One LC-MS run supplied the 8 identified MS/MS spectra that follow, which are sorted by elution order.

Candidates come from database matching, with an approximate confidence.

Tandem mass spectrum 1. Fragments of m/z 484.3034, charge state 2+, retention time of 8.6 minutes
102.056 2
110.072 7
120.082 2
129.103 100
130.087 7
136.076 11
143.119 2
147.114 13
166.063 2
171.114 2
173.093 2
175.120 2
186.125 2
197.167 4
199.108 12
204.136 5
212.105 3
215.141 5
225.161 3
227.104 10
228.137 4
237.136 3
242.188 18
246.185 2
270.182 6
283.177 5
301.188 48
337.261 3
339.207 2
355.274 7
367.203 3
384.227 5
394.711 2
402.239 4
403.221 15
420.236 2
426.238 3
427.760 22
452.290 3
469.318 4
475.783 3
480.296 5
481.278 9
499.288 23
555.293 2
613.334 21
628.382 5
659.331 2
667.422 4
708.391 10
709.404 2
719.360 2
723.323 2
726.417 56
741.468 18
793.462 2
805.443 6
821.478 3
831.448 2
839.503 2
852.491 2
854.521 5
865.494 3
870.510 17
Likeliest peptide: LKLNPTPGK - 99%
Mods: none
Chemical formula: C44H78N12O12
Monoisotopic mass: 966.5862 Da
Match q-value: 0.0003
Fragment assignments: 147.114 [y1], 204.136 [y2], 301.188 [y3], 402.239 [y4], 499.288 [y5], 613.334 [y6], 726.417 [y7], 854.521 [y8], 427.760 [y8(2+)], 242.188 [b2], 355.274 [b3], 469.318 [b4], 667.422 [b6], 821.478 [b8], 129.103 [y1-H2O], 130.087 [y1-NH3], 186.125 [y2-H2O], 283.177 [y3-H2O], 384.227 [y4-H2O], 481.278 [y5-H2O], 709.404 [y7-NH3], 225.161 [b2-NH3], 337.261 [b3-H2O], 452.290 [b4-NH3], 475.783 [prec-NH3(2+)], 171.114 [int. PT-CO], 199.108 [int. PT], 212.105 [int. NP], 228.137 [int. LN], 426.238 [int. LNPT]

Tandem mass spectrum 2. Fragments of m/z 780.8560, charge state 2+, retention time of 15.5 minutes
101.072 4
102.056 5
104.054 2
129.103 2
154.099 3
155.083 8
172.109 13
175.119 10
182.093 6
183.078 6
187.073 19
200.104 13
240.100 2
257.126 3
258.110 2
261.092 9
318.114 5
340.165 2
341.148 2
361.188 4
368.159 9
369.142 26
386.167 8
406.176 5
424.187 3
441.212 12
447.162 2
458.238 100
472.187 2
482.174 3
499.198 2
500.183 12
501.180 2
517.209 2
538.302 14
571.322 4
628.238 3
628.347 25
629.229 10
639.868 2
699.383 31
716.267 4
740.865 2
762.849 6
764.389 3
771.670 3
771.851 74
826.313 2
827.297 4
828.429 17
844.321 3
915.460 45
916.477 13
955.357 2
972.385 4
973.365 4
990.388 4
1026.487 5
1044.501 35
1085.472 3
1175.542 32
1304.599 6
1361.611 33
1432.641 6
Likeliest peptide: QAGEMESEAGIPGER - 99%
Mods: none
Chemical formula: C62H101N19O26S
Monoisotopic mass: 1559.6886 Da
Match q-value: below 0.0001
Fragment assignments: 175.119 [y1], 361.188 [y3], 458.238 [y4], 571.322 [y5], 628.347 [y6], 699.383 [y7], 828.429 [y8], 915.460 [y9], 1044.501 [y10], 1175.542 [y11], 1304.599 [y12], 1361.611 [y13], 1432.641 [y14], 200.104 [b2], 257.126 [b3], 386.167 [b4], 517.209 [b5], 990.388 [b10], 441.212 [y4-NH3], 1026.487 [y10-H2O], 182.093 [b2-H2O], 183.078 [b2-NH3], 240.100 [b3-NH3], 368.159 [b4-H2O], 369.142 [b4-NH3], 499.198 [b5-H2O], 500.183 [b5-NH3], 628.238 [b6-H2O], 629.229 [b6-NH3], 716.267 [b7-NH3], 844.321 [b8-H2O], 972.385 [b10-H2O], 973.365 [b10-NH3], 1085.472 [b11-H2O], 101.072 [a1], 172.109 [a2], 771.851 [prec-H2O(2+)], 155.083 [int. PG], 187.073 [int. GE], 258.110 [int. AGE], 261.092 [int. EM], 318.114 [int. GEM], 102.056 [immonium E], 104.054 [immonium M]

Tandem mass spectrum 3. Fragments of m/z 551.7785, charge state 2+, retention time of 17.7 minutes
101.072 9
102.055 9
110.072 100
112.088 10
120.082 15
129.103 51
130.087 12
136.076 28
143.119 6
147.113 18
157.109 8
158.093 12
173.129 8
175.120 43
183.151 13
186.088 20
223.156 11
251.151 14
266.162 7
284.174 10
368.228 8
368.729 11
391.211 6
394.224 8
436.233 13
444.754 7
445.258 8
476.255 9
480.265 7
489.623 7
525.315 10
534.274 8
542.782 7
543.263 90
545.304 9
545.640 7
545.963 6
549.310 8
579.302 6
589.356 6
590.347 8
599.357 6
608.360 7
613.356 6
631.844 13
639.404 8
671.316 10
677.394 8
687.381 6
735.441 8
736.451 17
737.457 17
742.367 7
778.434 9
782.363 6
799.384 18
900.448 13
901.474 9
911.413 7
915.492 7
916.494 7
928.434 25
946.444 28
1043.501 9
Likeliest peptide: RFQFYGER - 99%
Mods: none
Chemical formula: C51H71N15O13
Monoisotopic mass: 1101.5356 Da
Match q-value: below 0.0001
Fragment assignments: 175.120 [y1], 671.316 [y5], 946.444 [y7], 579.302 [b4], 742.367 [b5], 799.384 [b6], 928.434 [b7], 157.109 [y1-H2O], 158.093 [y1-NH3], 782.363 [b6-NH3], 911.413 [b7-NH3], 543.263 [prec-NH3(2+)], 101.072 [immonium Q], 102.055 [immonium E], 112.088 [immonium R-NH3], 120.082 [immonium F], 136.076 [immonium Y]

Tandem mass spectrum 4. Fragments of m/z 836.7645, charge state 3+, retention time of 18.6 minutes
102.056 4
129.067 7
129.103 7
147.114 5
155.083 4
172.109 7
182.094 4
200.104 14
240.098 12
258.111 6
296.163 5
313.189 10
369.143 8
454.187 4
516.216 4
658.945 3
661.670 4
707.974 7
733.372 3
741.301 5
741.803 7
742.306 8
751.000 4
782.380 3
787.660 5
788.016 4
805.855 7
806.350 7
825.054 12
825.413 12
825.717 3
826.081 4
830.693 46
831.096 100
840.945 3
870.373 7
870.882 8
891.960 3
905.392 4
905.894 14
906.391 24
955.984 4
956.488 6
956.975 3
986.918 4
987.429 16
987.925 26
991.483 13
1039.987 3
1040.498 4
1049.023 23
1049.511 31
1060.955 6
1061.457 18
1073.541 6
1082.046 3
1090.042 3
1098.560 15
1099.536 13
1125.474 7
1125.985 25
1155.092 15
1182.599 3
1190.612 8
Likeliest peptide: QALVDAETYREKLEQGKSDAEK - 90%
Mods: none
Chemical formula: C106H174N30O40
Monoisotopic mass: 2507.2504 Da
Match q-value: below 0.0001
Fragment assignments: 147.114 [y1], 840.945 [y14(2+)], 955.984 [y16(2+)], 1049.023 [y18(2+)], 1098.560 [y19(2+)], 1155.092 [y20(2+)], 1190.612 [y21(2+)], 200.104 [b2], 313.189 [b3], 991.483 [b9], 129.103 [y1-H2O], 1040.498 [y18-NH3(2+)], 1090.042 [y19-NH3(2+)], 182.094 [b2-H2O], 296.163 [b3-NH3], 172.109 [a2], 831.096 [prec-NH3(3+)], 102.056 [immonium E], 956.488 [y16(2+) M+1]

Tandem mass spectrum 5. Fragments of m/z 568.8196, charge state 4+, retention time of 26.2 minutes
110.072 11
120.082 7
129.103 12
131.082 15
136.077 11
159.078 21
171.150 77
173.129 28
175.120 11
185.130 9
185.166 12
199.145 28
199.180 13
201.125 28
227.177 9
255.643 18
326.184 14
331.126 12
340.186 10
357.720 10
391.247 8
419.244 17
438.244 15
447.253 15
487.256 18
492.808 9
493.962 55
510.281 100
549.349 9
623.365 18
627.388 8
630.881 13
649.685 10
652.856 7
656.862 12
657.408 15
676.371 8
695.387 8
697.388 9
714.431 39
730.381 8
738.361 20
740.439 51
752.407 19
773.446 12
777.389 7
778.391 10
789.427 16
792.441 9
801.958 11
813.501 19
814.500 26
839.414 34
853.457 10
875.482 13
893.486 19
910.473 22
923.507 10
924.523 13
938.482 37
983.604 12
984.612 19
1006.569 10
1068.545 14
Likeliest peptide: VVPAIHPYLTLGTGTEIPHTR - 90%
Mods: none
Chemical formula: C104H166N28O29
Monoisotopic mass: 2271.2376 Da
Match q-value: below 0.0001
Fragment assignments: 175.120 [y1], 510.281 [y4], 255.643 [y4(2+)], 623.365 [y5], 752.407 [y6], 853.457 [y7], 910.473 [y8], 1068.545 [y10], 199.145 [b2], 714.431 [b7], 357.720 [b7(2+)], 171.150 [a2], 340.186 [int. EIP], 419.244 [int. PAIH], 110.072 [immonium H], 136.077 [immonium Y]
Further peaks fit a co-eluting peptide: TGGDIYIGIVGPVRTGK, charge 3, m/z 568.33; its peaks: 159.078 [b2], 331.126 [b4], 657.408 [y6], 813.501 [y8], 983.604 [y10]

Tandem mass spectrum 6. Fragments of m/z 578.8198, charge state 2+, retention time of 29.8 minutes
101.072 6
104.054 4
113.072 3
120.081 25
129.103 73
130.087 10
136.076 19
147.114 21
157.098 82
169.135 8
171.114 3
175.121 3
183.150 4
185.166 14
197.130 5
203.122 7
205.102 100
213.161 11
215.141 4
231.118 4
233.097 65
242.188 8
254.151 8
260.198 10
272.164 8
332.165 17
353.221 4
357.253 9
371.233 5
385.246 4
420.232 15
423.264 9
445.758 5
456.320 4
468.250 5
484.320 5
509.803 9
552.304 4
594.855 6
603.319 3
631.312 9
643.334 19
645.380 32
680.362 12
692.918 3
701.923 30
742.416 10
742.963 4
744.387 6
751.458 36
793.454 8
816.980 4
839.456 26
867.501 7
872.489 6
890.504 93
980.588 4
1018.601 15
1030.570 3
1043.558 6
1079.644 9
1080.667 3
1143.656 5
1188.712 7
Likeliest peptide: IGFPVGWQPR - 90%
Mods: none
Chemical formula: C56H81N15O12
Monoisotopic mass: 1155.6189 Da
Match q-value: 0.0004
Fragment assignments: 175.121 [y1], 643.334 [y5], 839.456 [y7], 420.232 [y7(2+)], 1043.558 [y9], 171.114 [b2], 101.072 [immonium Q], 120.081 [immonium F]
Further peaks fit a co-eluting peptide: TMVLTGLKPLGAEYLK, charge 3, m/z 578.67; its peaks: 147.114 [y1], 233.097 [b2], 260.198 [y2], 332.165 [b3], 423.264 [y3], 552.304 [y4], 603.319 [b6], 680.362 [y6], 793.454 [y7], 890.504 [y8], 1018.601 [y9], 1188.712 [y11]

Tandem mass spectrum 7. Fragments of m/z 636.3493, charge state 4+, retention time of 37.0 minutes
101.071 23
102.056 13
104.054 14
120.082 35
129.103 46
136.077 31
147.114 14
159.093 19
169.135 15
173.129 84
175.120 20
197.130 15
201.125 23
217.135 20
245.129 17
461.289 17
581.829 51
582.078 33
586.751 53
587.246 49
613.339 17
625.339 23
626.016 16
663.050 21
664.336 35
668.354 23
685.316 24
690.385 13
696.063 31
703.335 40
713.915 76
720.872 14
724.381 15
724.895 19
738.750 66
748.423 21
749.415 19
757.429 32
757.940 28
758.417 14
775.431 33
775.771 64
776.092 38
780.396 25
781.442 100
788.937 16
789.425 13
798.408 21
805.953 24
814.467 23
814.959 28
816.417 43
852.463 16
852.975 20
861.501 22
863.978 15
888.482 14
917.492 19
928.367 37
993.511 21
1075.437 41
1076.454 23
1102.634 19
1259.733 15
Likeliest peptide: DKAATESLVNSPAGVQILTWWKK - 90%
Mods: none
Chemical formula: C116H184N30O34
Monoisotopic mass: 2541.3591 Da
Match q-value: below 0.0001
Fragment assignments: 147.114 [y1], 461.289 [y3], 748.423 [y5], 861.501 [y6], 1102.634 [y8], 713.915 [y12(2+)], 757.429 [y13(2+)], 814.467 [y14(2+)], 863.978 [y15(2+)], 703.335 [b7], 816.417 [b8], 720.872 [b15(2+)], 129.103 [y1-H2O], 805.953 [y14-NH3(2+)], 685.316 [b7-H2O], 798.408 [b8-H2O], 101.071 [immonium Q], 102.056 [immonium E], 159.093 [immonium W]

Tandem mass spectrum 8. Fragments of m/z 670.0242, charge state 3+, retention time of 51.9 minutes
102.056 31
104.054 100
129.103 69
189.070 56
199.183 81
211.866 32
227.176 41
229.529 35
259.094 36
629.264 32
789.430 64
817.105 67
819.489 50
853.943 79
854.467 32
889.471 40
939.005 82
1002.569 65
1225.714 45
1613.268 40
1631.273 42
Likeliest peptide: MGLEEFVSLIQEEIRSK - 90%
Mods: none
Chemical formula: C88H146N22O29S
Monoisotopic mass: 2007.0347 Da
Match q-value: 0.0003
Fragment assignments: 889.471 [y7], 1002.569 [y8], 789.430 [y13(2+)], 853.943 [y14(2+)], 939.005 [y16(2+)], 189.070 [b2], 129.103 [y1-H2O], 227.176 [int. LI], 259.094 [int. EE], 102.056 [immonium E], 104.054 [immonium M]

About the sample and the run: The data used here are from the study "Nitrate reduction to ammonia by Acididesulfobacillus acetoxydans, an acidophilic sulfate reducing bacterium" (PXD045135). Sample species: Acididesulfobacillus acetoxydans. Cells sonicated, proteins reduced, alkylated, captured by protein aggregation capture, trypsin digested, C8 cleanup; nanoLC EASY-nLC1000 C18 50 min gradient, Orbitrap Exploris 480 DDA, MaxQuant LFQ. Conditions of this sample: strain: DSM 29876; material: cells; medium: anoxic basal medium with glycerol and yeast extract; time: mid-exponential phase; treatment: nitrate as electron acceptor (20 mM nitrate). Digestion of the proteins employed trypsin. MS2 spectra: HCD, acquired on Orbitrap Exploris 480.